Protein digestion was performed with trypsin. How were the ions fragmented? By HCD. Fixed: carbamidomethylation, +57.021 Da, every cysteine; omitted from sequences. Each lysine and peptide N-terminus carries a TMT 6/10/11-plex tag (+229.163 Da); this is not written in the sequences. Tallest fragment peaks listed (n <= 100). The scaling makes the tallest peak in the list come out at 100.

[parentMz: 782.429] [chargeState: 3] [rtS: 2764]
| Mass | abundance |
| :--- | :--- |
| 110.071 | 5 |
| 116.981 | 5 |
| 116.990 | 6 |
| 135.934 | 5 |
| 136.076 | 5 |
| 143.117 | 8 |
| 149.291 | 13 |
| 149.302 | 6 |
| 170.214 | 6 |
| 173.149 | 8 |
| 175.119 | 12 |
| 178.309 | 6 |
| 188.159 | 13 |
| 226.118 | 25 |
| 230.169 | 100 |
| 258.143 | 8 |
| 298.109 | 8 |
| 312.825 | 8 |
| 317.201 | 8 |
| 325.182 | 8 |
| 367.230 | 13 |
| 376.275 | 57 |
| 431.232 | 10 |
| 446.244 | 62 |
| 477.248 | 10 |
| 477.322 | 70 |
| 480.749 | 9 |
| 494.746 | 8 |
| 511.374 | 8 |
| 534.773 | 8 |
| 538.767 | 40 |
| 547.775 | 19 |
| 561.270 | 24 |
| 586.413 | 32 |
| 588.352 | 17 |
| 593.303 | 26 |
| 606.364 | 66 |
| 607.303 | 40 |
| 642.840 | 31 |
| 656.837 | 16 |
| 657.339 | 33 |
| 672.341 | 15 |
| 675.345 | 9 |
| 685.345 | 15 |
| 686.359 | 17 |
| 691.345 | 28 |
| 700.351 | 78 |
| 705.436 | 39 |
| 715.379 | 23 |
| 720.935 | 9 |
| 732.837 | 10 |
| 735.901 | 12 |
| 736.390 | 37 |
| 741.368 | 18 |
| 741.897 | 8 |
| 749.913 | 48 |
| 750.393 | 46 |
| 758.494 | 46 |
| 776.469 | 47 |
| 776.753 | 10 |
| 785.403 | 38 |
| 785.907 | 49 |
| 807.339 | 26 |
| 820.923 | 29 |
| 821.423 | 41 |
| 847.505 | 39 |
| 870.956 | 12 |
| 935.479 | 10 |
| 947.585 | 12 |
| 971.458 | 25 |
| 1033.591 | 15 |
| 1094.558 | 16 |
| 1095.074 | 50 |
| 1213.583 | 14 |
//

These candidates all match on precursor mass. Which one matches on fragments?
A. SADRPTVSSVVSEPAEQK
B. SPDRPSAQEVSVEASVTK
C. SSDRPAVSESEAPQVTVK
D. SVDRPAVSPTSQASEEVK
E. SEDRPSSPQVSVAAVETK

Choice E, SEDRPSSPQVSVAAVETK. The number of matched b and y ions is 3 for A, 4 for B, 2 for C, 2 for D and 15 for E.

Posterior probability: 0.99
Labelled peaks: y1 376.275 | y2 477.322 | y3 606.364 | y4 705.436 | y5 776.469 | y6 847.505 | b1 317.201 | b2 446.244 | b3 561.270 | b7++ 494.746 | b9++ 607.303 | b10++ 656.837 | b11++ 700.351 | b13++ 785.403 | b14++ 820.923 | y3-H2O 588.352 | b7-NH3 971.458 | b11-H2O++ 691.345 | b12-NH3++ 741.368 | precursor-NH3+++ 776.753 | int. PQ 226.118 | int. SVA 258.143 | intact tag 230.169 | b13++ M+1 785.907 | b14++ M+1 821.423